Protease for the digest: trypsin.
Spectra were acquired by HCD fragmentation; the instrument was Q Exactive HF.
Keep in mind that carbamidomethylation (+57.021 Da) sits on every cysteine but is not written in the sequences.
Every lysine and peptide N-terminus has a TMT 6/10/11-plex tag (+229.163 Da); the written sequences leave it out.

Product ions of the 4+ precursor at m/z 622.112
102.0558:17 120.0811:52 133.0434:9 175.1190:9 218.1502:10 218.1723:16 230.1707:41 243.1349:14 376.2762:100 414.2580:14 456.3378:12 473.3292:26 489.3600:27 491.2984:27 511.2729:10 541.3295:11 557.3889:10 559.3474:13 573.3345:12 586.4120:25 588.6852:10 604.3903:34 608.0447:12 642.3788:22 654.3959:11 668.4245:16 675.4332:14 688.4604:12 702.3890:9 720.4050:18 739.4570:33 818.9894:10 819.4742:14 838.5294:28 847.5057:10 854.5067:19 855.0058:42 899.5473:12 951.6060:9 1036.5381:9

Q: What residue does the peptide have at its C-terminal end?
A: Lysine (K)

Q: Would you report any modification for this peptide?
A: No, nothing to report.

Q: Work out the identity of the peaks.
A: 376.28 -> y1+; 489.36 -> y2+; 604.39 -> y3+; 675.43 -> y4+; 456.34 -> b2+; 668.42 -> b4+; 739.46 -> b5+; 838.53 -> b6+; 951.61 -> b7+; 102.06 -> imm. E; 230.17 -> cleaved tag

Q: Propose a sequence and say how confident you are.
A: LLPDAVLEQLTTASEADIK
Posterior probability: 0.99
Could also be: -

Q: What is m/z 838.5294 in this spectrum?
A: m/z 838.5294 is labelled b6+, which refers to the first 6 residues (LLPDAV), charge 1+.

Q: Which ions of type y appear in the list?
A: y1, y2, y3 and y4.